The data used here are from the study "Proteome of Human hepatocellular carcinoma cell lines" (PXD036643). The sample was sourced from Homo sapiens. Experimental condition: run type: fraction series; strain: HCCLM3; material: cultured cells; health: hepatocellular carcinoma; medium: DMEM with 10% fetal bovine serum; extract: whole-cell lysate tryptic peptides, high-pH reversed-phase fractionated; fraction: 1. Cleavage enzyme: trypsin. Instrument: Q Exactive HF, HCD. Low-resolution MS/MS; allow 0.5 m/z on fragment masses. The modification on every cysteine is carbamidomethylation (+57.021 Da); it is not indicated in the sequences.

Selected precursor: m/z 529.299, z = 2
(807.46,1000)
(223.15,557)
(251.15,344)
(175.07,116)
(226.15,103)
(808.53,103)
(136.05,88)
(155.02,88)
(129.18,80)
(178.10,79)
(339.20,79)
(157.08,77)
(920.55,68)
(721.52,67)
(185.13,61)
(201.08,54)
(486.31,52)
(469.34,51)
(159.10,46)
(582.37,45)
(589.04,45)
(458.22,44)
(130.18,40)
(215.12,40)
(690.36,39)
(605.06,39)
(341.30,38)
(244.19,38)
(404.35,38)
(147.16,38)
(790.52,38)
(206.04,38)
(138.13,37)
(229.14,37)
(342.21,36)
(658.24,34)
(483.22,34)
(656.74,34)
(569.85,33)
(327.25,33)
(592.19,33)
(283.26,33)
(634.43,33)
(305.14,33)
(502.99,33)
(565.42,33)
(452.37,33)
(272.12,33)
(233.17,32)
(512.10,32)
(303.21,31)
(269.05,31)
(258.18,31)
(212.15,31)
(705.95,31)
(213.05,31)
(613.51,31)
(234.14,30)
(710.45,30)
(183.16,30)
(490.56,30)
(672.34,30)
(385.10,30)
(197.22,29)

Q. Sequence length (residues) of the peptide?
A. 8 residues.

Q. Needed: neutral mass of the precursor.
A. Take the m/z, subtract 1.00728, multiply what remains by 2, and you get 1056.583 Da.

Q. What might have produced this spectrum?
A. {"HLPQIFFR": "99%"}

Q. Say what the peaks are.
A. 157.08: y1-H2O, 175.07: y1, 223.15: a2, 226.15: y3-H2O 2+, 233.17: b2-H2O, 251.15: b2, 305.14: y2-NH3, 458.22: b4-H2O, 469.34: y3, 582.37: y4, 710.45: y5, 807.46: y6, 808.53: y6 iso1, 920.55: y7

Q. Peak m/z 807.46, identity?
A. Ion y6 is the peak at m/z 807.46: the last 6 residues (PQIFFR), charge 1+.

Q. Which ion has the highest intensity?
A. m/z 807.46 = y6; the last 6 residues (PQIFFR), charge 1+.